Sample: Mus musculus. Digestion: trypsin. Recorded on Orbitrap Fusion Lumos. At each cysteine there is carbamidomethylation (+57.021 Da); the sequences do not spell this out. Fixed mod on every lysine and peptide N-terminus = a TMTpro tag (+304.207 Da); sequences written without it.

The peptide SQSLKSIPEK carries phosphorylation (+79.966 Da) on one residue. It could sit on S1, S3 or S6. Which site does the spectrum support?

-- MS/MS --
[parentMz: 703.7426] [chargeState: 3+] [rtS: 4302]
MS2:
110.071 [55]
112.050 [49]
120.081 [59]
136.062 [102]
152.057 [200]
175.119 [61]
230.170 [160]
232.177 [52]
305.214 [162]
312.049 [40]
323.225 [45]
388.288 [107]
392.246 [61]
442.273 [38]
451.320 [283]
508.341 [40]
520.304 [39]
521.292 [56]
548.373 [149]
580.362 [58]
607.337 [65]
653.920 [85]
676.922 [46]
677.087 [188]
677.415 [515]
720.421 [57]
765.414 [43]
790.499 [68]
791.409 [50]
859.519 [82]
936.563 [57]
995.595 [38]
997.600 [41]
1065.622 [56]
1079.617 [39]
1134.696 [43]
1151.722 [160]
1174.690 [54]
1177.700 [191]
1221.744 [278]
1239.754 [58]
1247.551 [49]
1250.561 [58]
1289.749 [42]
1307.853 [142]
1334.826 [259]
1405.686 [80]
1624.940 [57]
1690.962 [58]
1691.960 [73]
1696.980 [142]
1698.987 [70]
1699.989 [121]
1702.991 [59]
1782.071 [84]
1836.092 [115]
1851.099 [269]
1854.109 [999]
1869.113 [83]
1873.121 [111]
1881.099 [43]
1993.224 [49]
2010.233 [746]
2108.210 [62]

Evidence: b(3) at 607.337 and b(4) at 720.421. Fits S6. Does not fit S3. The observation of b(1) at 392.246, b(3) at 607.337 and b(4) at 720.421 is consistent with S6 and inconsistent with S1. Position of the modification: S6. Written out: SQSLKS[Phospho]IPEK.

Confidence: 0.99
Marked peaks: 451.32 = y(1); 580.36 = y(2); 677.42 = y(3); 790.50 = y(4); 392.25 = b(1); 520.30 = b(2); 607.34 = b(3); 720.42 = b(4); 859.52 = y(5)-98; 1221.74 = b(6)-98; 1334.83 = b(7)-98; 305.21 = tag ion